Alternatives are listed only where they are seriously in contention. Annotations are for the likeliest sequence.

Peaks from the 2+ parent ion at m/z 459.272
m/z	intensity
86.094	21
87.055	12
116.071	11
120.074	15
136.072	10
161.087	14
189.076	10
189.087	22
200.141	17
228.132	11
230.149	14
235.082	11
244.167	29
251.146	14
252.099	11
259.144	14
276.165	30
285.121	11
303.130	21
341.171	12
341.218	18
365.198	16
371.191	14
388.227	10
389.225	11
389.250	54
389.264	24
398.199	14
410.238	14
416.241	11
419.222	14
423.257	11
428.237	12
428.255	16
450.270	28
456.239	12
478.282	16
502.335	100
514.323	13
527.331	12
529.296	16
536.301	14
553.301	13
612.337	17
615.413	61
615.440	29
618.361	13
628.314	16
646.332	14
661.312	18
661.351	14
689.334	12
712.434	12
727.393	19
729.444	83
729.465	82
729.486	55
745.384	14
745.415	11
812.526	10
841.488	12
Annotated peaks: y4 at 502.335, y6 at 729.465, y5 at 615.413, y3 at 389.250, y2 at 276.165, precursor-H2O^2 at 450.270, b2 at 189.087, immonium L/I at 86.094, b3 at 303.130, int NLL at 341.218, b5 at 529.296, b4-H2O at 398.199, y2-NH3 at 259.144, immonium N at 87.055, y6-NH3 at 712.434, b3-H2O at 285.121
Peptide matches:
#1 STNLLLTR (confident, 99%)
Mods: none | Formula: C39H72N12O13 | Bonds covered: 5 of 7 | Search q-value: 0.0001 | Precursor neutral mass: 916.529 Da | Residues whose order the peaks leave open: S1-T2, T7-R8

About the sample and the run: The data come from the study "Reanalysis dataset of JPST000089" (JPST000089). Sample organism: Homo sapiens. Conditions of this sample: strain: TIG-120; material: dermal fibroblast cells. The digest was prepared with trypsin. Instrument | TripleTOF 5600.